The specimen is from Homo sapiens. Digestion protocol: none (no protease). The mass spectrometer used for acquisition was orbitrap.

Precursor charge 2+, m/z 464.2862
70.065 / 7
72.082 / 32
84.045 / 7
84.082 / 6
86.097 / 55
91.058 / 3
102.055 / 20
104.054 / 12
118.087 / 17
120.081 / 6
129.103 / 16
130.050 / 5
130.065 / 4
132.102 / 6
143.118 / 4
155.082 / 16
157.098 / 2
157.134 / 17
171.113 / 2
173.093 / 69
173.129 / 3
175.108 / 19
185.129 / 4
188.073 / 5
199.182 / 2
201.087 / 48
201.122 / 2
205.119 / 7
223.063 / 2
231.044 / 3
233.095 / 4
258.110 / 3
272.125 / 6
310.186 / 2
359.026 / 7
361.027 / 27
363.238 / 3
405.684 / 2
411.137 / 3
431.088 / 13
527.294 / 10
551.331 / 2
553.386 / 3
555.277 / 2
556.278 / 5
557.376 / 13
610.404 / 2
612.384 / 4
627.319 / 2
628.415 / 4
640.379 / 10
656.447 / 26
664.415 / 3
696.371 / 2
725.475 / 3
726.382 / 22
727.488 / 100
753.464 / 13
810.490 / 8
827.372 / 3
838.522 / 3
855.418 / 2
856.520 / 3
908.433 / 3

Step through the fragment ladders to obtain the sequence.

The precursor m/z of 464.2862 at charge 2+ translates to a neutral mass of 926.558 Da.

y series, read from the C-terminus, beginning at water plus a proton (19.018):
y1 118.087: +99.069 = V
y2 175.108: +57.021 = G
y 628.415: +453.307 = a gap, not read here
y 727.488: +99.073 = V
y 856.520: +129.032 = E
From the last y ion to the whole peptide (MH+): 71.05 = A

Take a proton (1.007) as the start and read the b series from the N-terminus:
b2 201.087: +200.080 = maybe A + E, or C + P; order not shown
b 640.379: +439.292 = a gap, not read here
b 753.464: +113.085 = L/I
b 810.490: +57.026 = G
Between the last b ion and the whole peptide (MH+ - H2O): 99.06 = V

b 640.379 plus y 628.415 differs from the neutral mass plus two protons by 340.22 = a gap, not read here

Reading, N- to C-terminus: AEV(340.22 Da)LGV (unresolved stretches are given as masses). Any L could be I.

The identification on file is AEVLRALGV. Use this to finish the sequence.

LRA weighs 340.222, for the gap of 340.22.
Whole peptide: calculated 926.555 Da, measured 926.558.

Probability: 99%
Marked peaks: 72.082 [immonium V], 84.045 [immonium E-H2O], 86.097 [immonium L/I], 102.055 [immonium E], 118.087 [y1], 143.118 [int. LG-CO], 157.098 [y2-H2O], 157.134 [int. AL-CO], 171.113 [int. LG], 173.093 [a2], 175.108 [y2], 185.129 [int. AL], 201.087 [b2], 551.331 [b5-H2O], 612.384 [a6], 628.415 [y6], 640.379 [b6], 727.488 [y7], 753.464 [b7], 810.490 [b8], 838.522 [y8-H2O], 856.520 [y8]